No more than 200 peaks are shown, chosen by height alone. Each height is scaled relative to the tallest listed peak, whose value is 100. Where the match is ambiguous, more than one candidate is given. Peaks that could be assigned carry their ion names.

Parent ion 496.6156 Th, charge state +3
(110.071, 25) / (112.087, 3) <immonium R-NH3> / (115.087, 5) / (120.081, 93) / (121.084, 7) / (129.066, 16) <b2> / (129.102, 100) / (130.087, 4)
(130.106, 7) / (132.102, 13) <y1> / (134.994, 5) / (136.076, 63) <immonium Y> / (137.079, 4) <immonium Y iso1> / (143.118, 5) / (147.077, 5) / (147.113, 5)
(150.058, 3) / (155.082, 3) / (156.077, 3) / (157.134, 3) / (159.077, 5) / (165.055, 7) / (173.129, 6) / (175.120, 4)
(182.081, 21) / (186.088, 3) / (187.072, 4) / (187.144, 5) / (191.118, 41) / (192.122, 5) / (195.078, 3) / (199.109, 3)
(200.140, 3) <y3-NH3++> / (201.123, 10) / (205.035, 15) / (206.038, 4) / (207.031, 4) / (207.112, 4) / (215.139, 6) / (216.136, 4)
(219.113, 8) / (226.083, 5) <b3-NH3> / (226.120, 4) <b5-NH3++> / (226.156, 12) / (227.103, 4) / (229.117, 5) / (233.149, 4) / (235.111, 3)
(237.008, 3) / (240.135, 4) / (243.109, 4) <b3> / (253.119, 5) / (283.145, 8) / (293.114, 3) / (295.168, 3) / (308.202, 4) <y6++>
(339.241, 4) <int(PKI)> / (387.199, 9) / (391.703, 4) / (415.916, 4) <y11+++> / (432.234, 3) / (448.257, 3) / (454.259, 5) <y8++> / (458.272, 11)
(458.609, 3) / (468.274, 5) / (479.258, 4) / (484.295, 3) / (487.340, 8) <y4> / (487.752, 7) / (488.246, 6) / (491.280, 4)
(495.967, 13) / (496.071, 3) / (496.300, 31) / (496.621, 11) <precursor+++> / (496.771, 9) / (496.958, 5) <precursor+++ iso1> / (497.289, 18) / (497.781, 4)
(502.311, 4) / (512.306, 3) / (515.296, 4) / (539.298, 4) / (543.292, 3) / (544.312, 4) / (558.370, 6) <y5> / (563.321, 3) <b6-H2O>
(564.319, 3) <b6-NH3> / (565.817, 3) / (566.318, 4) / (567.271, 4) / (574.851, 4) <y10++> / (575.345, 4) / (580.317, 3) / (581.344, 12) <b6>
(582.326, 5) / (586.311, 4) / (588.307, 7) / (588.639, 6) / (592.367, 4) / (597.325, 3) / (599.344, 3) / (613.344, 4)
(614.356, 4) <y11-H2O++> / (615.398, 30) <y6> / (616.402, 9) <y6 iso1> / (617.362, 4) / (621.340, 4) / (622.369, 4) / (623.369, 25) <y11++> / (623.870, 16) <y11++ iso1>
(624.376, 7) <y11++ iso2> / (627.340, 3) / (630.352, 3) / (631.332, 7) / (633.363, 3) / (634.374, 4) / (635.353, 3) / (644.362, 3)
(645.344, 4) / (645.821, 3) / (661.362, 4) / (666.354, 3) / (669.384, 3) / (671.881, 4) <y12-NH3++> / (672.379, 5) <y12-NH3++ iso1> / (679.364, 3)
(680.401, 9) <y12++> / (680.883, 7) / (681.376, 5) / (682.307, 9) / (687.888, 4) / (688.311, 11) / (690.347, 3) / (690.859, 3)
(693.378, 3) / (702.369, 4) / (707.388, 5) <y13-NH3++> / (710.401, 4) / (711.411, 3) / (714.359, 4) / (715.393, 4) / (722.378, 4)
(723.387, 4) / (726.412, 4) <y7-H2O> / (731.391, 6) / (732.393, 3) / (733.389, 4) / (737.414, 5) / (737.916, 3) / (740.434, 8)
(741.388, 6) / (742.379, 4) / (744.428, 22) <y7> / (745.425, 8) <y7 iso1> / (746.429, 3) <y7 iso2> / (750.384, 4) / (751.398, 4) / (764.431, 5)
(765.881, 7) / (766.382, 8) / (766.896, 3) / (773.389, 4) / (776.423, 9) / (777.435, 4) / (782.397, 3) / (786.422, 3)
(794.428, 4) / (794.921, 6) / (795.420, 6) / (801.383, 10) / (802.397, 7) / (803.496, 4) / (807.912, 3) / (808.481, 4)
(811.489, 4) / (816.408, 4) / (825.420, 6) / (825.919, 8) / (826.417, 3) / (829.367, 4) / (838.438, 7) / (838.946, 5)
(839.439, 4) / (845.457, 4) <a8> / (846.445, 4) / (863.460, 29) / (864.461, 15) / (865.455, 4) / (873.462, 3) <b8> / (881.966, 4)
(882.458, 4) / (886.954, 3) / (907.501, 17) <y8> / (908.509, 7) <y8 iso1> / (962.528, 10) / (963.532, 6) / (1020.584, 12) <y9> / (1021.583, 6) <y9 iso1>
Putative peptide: GANPKIYEGAARKL
Est. probability: 0.99
Monoisotopic mass: 1486.8256 Da
Backbone bonds with an ion: 10 of 13
Protein match: COMM domain-containing protein 2 (COMMD2, Q86X83)
Location: 38-51
Taxon: Homo sapiens
Measured neutral mass: 1486.825 Da

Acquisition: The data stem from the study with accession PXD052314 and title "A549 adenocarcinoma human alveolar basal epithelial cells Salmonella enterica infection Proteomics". The study's record names Escherichia coli and Homo sapiens. Sample conditions: strain: A549; material: cells. No protease was added before measurement. For these measurements the instrument was Orbitrap Exploris 480 and fragmentation was done by HCD.